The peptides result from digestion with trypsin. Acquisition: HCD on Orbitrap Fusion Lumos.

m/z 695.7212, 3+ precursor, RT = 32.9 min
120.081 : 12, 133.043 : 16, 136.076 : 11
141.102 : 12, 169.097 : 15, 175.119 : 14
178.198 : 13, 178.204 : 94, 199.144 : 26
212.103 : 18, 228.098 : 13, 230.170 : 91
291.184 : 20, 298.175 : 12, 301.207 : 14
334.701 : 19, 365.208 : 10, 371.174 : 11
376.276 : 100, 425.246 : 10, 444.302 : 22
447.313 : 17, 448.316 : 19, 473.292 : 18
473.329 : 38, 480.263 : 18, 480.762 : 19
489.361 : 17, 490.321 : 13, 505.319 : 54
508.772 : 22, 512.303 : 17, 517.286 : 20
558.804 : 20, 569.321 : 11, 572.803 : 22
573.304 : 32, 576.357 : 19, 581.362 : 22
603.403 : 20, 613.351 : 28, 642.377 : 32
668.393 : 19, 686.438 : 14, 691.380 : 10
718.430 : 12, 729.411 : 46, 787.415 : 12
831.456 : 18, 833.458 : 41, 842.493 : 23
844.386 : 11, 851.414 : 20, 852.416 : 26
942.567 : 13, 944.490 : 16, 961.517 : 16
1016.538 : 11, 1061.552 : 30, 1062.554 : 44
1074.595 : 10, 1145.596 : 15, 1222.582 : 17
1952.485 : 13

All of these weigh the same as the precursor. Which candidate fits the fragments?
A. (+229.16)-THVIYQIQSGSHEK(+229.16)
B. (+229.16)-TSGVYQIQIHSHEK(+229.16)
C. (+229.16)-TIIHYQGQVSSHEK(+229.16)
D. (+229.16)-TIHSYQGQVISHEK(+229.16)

Result: D, (+229.16)-TIHSYQGQVISHEK(+229.16).

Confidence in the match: 0.99
Fragment matches:
136.076	immonium Y
230.170	cleaved tag
291.184	b_3(2+)
334.701	b_4(2+)
365.208	y_4(2+)
376.276	y_1
444.302	b_2
480.263	b_6(2+)
480.762	b_6(2+) M+1
505.319	y_2
508.772	b_7(2+)
572.803	b_8(2+)
581.362	b_3
642.377	y_3
668.393	b_4
729.411	y_4
831.456	b_5
842.493	y_5
1016.538	b_7